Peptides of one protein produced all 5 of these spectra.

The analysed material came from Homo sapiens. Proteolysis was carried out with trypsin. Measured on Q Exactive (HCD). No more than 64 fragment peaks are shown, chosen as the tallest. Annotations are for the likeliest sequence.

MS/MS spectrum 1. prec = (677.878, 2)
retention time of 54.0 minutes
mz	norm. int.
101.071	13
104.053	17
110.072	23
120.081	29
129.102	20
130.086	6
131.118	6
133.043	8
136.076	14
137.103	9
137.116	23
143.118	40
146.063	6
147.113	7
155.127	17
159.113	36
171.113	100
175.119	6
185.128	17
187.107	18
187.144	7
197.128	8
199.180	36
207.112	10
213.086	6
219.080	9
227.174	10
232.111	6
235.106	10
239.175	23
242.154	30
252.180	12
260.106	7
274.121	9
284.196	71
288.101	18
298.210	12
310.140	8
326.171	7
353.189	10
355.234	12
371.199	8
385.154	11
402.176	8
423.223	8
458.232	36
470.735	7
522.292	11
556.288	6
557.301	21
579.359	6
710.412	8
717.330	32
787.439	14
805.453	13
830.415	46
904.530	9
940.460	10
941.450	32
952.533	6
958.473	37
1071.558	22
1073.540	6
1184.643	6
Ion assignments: b2 at 171.11, b3 at 284.20, y7 at 830.42, a2 at 143.12, y8 at 958.47, y4 at 458.23, LI-CO internal at 199.18, VS-CO internal at 159.11, y6 at 717.33, y8-NH3 at 941.45, y1-H2O at 137.12, y9 at 1071.56, y5 at 557.30, VS internal at 187.11, AL internal at 185.13, y1 at 155.13, immonium Q at 101.07, LIQ internal at 355.23, ALI internal at 298.21, y8-H2O at 940.46, LI internal at 227.17, y3-H2O at 353.19, LC[Carbamidomethyl] internal at 274.12, immonium C(cam) at 133.04, y3 at 371.20, C[Carbamidomethyl]V internal at 260.11, y8-H2O²⁺ at 470.74, y10 at 1184.64, C[Carbamidomethyl]V-CO internal at 232.11
Proposed peptide: VALIQLC[Carbamidomethyl]VSESK[Label:13C(6)15N(2)] - 0.99

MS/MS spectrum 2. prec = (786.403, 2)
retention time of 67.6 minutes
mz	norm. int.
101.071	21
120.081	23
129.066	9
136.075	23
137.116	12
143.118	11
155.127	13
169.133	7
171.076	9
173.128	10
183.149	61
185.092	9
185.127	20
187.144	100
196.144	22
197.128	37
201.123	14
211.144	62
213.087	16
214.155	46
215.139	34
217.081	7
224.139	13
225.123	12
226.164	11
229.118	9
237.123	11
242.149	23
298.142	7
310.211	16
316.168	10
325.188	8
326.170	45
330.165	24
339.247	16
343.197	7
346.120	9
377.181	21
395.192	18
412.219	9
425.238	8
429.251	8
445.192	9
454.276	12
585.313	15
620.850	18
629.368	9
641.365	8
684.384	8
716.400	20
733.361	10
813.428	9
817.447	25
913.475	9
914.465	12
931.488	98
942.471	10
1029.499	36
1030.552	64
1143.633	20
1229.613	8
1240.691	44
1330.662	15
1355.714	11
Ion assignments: a2 at 214.16, b3-NH3 at 326.17, y9 at 1029.50, ISE internal at 330.17, b2 at 242.15, a1 at 101.07, y3 at 339.25, y5 at 585.31, y12 at 1330.66, y1 at 155.13, b2-H2O at 224.14, b2-NH3 at 225.12, y4 at 454.28, y1-H2O at 137.12, y2 at 226.16, y8 at 942.47, SEEV internal at 445.19, b4-H2O at 412.22, y7 at 813.43, y11 at 1229.61, y6 at 684.38, b3-H2O at 325.19, b3 at 343.20
Proposed peptide: QLTSISEEVMDLAK[Label:13C(6)15N(2)] - 0.90

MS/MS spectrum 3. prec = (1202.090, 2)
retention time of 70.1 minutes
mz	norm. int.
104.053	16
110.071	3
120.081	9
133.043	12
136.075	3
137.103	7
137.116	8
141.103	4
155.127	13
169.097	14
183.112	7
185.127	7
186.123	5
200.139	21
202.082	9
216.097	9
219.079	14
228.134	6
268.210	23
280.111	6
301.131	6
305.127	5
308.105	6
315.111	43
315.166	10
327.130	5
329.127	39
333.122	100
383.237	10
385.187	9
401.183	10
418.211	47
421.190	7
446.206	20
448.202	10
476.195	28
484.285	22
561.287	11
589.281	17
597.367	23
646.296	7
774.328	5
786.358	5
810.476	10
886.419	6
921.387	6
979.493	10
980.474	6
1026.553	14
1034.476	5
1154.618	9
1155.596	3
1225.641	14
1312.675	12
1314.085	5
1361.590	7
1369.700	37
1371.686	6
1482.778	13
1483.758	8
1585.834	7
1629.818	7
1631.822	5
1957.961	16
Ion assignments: b3 at 333.12, a4 at 418.21, b3-H2O at 315.11, PAC[Carbamidomethyl] internal at 329.13, y13 at 1369.70, PAC[Carbamidomethyl]F internal at 476.20, y5 at 597.37, y2 at 268.21, y4 at 484.29, NI-CO internal at 200.14, b4 at 446.21, PAC[Carbamidomethyl]FL internal at 589.28, y18 at 1957.96, immonium M at 104.05, PA internal at 169.10, y9 at 1026.55, b2 at 219.08, y11 at 1225.64, y1 at 155.13, y14 at 1482.78, y12 at 1312.68, immonium C(cam) at 133.04, y7 at 810.48, SNI internal at 315.17, y18²⁺ at 979.49, y3 at 383.24, immonium F at 120.08, y10 at 1154.62, QS internal at 216.10, SN internal at 202.08, y1-H2O at 137.12, C[Carbamidomethyl]FL internal at 421.19, PAC[Carbamidomethyl]FLG internal at 646.30, C[Carbamidomethyl]F-CO internal at 280.11, NI internal at 228.13, C[Carbamidomethyl]F internal at 308.11, b8 at 921.39, b9 at 1034.48, a3 at 305.13, b7 at 774.33, PA-CO internal at 141.10
Proposed peptide: MSNIPAC[Carbamidomethyl]FLGSAQSENVLTDIK[Label:13C(6)15N(2)] - 0.99

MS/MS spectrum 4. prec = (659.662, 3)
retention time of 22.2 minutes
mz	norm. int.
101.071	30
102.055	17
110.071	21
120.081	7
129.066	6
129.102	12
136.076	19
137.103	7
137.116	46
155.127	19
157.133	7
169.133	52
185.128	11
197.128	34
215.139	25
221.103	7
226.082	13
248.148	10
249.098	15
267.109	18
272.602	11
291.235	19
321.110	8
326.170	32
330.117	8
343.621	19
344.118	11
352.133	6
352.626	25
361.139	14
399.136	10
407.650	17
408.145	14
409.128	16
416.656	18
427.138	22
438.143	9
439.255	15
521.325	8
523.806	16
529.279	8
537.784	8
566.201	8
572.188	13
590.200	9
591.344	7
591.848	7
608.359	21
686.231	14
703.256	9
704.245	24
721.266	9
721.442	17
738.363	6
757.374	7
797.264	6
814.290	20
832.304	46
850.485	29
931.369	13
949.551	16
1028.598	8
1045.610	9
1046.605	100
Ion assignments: y9 at 1046.61, VP-CO internal at 169.13, y1-H2O at 137.12, b6 at 832.30, VP internal at 197.13, PVE internal at 326.17, immonium Q at 101.07, y7 at 850.49, b5²⁺ at 352.63, b5 at 704.25, b3 at 427.14, y5 at 608.36, immonium H at 110.07, b6-H2O at 814.29, immonium Y at 136.08, y1 at 155.13, b5-H2O²⁺ at 343.62, y2 at 291.24, b2 at 267.11, b6²⁺ at 416.66, y6 at 721.44, a1 at 102.06, b6-H2O²⁺ at 407.65, y8 at 949.55, b3-H2O at 409.13, y9²⁺ at 523.81, b2-H2O at 249.10, PVEL internal at 439.26, b6-NH3²⁺ at 408.15, b5-H2O at 686.23, b7 at 931.37, b4-H2O at 572.19, b4 at 590.20, C[Carbamidomethyl]YN internal at 438.14, y4 at 521.33, y9-H2O at 1028.60, C[Carbamidomethyl]YNQ internal at 566.20
Proposed peptide: EHC[Carbamidomethyl]YNQVPVELSTEK[Label:13C(6)15N(2)]K[Label:13C(6)15N(2)] - 0.99

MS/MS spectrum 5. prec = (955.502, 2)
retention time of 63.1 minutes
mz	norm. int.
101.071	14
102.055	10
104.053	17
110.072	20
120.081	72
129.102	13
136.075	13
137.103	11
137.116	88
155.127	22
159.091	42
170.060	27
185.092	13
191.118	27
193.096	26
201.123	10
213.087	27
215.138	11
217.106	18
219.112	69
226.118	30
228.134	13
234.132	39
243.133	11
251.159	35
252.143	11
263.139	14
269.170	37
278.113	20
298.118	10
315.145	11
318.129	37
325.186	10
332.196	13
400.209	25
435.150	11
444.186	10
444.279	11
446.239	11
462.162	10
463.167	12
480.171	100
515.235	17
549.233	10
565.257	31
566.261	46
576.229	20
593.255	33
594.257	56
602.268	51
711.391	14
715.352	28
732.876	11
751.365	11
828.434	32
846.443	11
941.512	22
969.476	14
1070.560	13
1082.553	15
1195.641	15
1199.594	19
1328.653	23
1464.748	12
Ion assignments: y1-H2O at 137.12, immonium F at 120.08, b2 at 219.11, y5 at 602.27, y2 at 269.17, y2-H2O at 251.16, y7 at 828.43, y6 at 715.35, a2 at 191.12, y3 at 400.21, y11 at 1328.65, y1 at 155.13, y8 at 941.51, y10 at 1199.59, y4 at 515.24, immonium M at 104.05, b9 at 1082.55, b10 at 1195.64, b6 at 711.39, b8 at 969.48, b3 at 332.20, y9 at 1070.56, y12 at 1464.75, y14²⁺ at 846.44, b4 at 446.24, y2-NH3 at 252.14, y12²⁺ at 732.88, immonium E at 102.06
Proposed peptide: FAINK[Label:13C(6)15N(2)]EEEILLSDMNK[Label:13C(6)15N(2)] - 0.99

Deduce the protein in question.
Bifunctional 3'-5' exonuclease/ATP-dependent helicase WRN (WRN, Q14191).

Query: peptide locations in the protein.
VALIQLCVSESK (97-108), FAINKEEEILLSDMNK (237-252), QLTSISEEVMDLAK (253-266), MSNIPACFLGSAQSENVLTDIK (611-632), EHCYNQVPVELSTEKK (1088-1103).

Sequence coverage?
The protein has 1432 residues and they cover 80 of them (6%).